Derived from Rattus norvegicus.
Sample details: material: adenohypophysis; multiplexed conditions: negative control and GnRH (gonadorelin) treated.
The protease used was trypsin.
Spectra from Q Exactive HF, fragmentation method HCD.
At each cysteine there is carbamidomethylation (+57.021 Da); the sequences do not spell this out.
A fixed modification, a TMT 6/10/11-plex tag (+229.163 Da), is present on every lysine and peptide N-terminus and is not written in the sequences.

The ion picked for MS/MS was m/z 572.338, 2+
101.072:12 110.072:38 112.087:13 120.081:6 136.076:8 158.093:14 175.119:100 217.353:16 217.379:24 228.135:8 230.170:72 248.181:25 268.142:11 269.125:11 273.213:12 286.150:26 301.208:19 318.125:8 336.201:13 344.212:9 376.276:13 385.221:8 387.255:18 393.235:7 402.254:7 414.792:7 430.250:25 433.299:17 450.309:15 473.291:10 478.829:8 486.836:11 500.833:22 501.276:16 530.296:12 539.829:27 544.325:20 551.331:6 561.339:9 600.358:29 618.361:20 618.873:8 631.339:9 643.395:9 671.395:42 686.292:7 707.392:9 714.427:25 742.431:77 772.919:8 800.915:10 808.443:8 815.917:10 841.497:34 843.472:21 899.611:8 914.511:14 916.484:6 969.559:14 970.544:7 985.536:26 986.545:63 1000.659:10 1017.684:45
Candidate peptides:
1. AEAVAAVQR, probability 0.99
PTMs: only the fixed ones
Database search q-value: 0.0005
Protein match: Rab GTPase-binding effector protein 2 (Rabep2, Q62835)
Protein's organism: Rattus norvegicus
Observed mass: 1142.661 Da
Order not shown by the fragments: none
Peak annotations: 175.119 (y1+) | 473.291 (y4+) | 544.325 (y5+) | 643.395 (y6+) | 714.427 (y7+) | 843.472 (y8+) | 301.208 (b1+) | 430.250 (b2+) | 600.358 (b4+) | 671.395 (b5+) | 742.431 (b6+) | 841.497 (b7+) | 969.559 (b8+) | 158.093 (y1-NH3+) | 286.150 (y2-NH3+) | 385.221 (y3-NH3+) | 273.213 (a1+) | 402.254 (a2+) | 228.135 (VQ internal) | 101.072 (immonium Q) | 112.087 (immonium R-NH3) | 230.170 (whole tag)